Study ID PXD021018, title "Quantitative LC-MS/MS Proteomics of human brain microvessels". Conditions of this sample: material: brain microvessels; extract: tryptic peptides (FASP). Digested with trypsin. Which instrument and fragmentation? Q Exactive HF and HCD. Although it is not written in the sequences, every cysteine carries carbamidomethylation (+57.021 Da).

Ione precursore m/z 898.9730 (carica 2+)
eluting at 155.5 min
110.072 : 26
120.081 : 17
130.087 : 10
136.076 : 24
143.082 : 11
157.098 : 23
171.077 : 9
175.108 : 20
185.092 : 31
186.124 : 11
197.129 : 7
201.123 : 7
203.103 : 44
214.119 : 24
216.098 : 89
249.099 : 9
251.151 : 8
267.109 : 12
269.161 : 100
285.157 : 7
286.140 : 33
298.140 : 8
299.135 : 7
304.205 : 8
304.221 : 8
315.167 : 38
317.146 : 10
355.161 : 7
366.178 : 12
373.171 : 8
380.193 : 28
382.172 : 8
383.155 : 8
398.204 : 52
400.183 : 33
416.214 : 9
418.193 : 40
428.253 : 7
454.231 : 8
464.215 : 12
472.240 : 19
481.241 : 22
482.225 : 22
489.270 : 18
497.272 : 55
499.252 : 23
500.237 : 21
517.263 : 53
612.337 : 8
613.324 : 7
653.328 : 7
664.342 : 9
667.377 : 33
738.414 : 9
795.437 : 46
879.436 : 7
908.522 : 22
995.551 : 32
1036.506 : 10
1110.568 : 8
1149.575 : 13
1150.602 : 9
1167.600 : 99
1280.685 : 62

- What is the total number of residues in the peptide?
  Length: 18 residues.

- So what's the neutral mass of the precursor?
  A neutral mass of 1795.931 Da follows from (m/z − 1.00728) × 2.

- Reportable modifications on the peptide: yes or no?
  No reportable modification.

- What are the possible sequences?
  1. TTTNVLGDSLGAGIVEHL, very strong, 99%

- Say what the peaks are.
  H immonium at 110.072 | a2 at 175.108 | b2-H2O at 185.092 | internal NV-CO at 186.124 | internal SL at 201.123 | b2 at 203.103 | internal NV at 214.119 | internal TN at 216.098 | internal EH-H2O at 249.099 | y2-H2O at 251.151 | internal EH at 267.109 | y2 at 269.161 | b3-H2O at 286.140 | internal TTN-H2O at 299.135 | internal TNV at 315.167 | internal TTN at 317.146 | internal VEH at 366.178 | internal LGDS at 373.171 | y3-H2O at 380.193 | y3 at 398.204 | b4-H2O at 400.183 | internal TTNV at 416.214 | b4 at 418.193 | internal TNVL at 428.253 | y10-H2O^2 at 489.270 | y4 at 497.272 | b5-H2O at 499.252 | b5-NH3 at 500.237 | b5 at 517.263 | b6-H2O at 612.337 | b6-NH3 at 613.324 | y6 at 667.377 | y7 at 738.414 | y8 at 795.437 | y9 at 908.522 | y10 at 995.551 | y12 at 1167.600 | y13 at 1280.685

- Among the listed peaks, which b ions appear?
  b2, b4 and b5.

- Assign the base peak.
  The ion at m/z 269.161 is y2, corresponding to the last 2 residues (HL), charge 1+.

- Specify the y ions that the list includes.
  y2, y3, y4, y6, y7, y8, y9, y10, y12 and y13.